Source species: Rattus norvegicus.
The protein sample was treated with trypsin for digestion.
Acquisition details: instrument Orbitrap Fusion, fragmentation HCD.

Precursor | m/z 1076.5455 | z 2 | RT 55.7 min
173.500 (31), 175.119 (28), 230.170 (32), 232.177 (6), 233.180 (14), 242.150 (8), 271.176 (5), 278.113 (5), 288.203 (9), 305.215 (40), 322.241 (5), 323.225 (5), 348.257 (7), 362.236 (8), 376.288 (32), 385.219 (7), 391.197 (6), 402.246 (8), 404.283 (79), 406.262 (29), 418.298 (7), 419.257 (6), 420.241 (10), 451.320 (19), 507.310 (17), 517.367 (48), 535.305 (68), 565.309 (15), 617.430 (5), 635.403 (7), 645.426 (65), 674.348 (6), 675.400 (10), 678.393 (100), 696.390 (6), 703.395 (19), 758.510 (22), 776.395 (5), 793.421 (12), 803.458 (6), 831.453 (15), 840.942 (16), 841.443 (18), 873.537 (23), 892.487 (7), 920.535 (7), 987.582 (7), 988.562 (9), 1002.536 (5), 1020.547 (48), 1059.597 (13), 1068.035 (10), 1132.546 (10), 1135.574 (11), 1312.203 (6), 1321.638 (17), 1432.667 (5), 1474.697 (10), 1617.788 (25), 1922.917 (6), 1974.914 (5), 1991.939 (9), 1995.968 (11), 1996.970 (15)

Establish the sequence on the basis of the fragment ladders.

The 2+ precursor at m/z 1076.5455 corresponds to a neutral mass of 2151.076 Da.

y fragments, read from the C-terminus, starting with one water and one proton (19.018):
y1 175.119: +156.101 = R
y2 288.203: +113.084 = L/I
y3 402.246: +114.043 = N
y4 565.309: +163.063 = Y
y5 678.393: +113.084 = L/I
y6 793.421: +115.028 = D
y7 892.487: +99.066 = V
y8 1020.547: +128.060 = Q
y9 1135.574: +115.027 = D
y? 1321.638: +186.064 = a gap consistent with W, or A + D, or E + G
y? 1617.788: +296.150 = an unresolved gap
Whole peptide (MH+) minus the last y ion: 534.30 = a gap consistent with E + T, after taking off the terminal +304.21

Beginning at a proton (1.007), read the b ions from the N-terminus:
b1 406.262: +405.255 = T with the terminal +304.21
b2 535.305: +129.043 = E
b4 703.395: +168.090 = a gap consistent with A + P
b5 831.453: +128.058 = Q
b? 1132.546: +301.093 = a gap consistent with D + W
b? 1474.697: +342.151 = an unresolved gap

Reading, N- to C-terminus: (tmtpro)-TE<168.090>Q<186.064>DQVDLYNLR (unresolved stretches are given as masses). L is written for L/I.

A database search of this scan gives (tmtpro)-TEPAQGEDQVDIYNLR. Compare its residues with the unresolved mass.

Gap 168.090 -> PA (168.090)
Gap 186.064 -> GE (186.064)
The peptide's calculated mass is 2151.077 Da.

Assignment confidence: confident, 99%
Peak assignments: 678.393 is y5 | 535.305 is b2 | 1020.547 is y8 | 305.215 is tag ion | 406.262 is b1 | 175.119 is y1 | 1617.788 is y14 | 703.395 is b4 | 507.310 is a2 | 1321.638 is y11 | 831.453 is b5 | 565.309 is y4 | 793.421 is y6 | 1135.574 is y9 | 1474.697 is b11 | 675.400 is a4 | 1132.546 is b8 | 1068.035 is precursor-NH3²⁺ | 288.203 is y2 | 402.246 is y3 | 892.487 is y7 | 385.219 is y3-NH3 | 391.197 is int(IYN) | 803.458 is a5 | 776.395 is y6-NH3 | 1002.536 is y8-H2O | 1432.667 is y12-NH3 | 271.176 is y2-NH3 | 278.113 is int(YN)